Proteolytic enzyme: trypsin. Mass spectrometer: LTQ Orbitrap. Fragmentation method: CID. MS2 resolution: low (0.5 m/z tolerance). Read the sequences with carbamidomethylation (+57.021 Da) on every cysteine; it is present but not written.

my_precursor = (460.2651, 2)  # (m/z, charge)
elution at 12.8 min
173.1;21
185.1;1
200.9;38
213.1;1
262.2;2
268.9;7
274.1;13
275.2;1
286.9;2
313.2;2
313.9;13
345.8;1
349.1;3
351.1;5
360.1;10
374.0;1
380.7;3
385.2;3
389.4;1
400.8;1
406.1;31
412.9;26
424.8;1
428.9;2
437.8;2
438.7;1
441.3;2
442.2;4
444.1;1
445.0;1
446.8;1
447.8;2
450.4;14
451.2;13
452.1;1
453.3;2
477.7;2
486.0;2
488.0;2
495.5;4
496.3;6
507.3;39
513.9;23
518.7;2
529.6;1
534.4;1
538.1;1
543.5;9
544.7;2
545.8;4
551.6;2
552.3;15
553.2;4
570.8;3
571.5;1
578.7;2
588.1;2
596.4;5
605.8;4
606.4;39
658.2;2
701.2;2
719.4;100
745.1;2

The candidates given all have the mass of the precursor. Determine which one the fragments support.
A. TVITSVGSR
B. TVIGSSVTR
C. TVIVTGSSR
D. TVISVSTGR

The answer is TVIVTGSSR, option C. Looking at matched b and y ions, we get 8 for A, 7 for B, 14 for C and 7 for D.

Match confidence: 99%
Fragment ions:
- y(2), 262.2
- y(3), 349.1
- y(4), 406.1
- y(5), 507.3
- y(6), 606.4
- y(7), 719.4
- y(7)(2+), 360.1
- b(2), 200.9
- b(3), 313.9
- b(5)-18, 496.3
- a(2), 173.1
- a(4), 385.2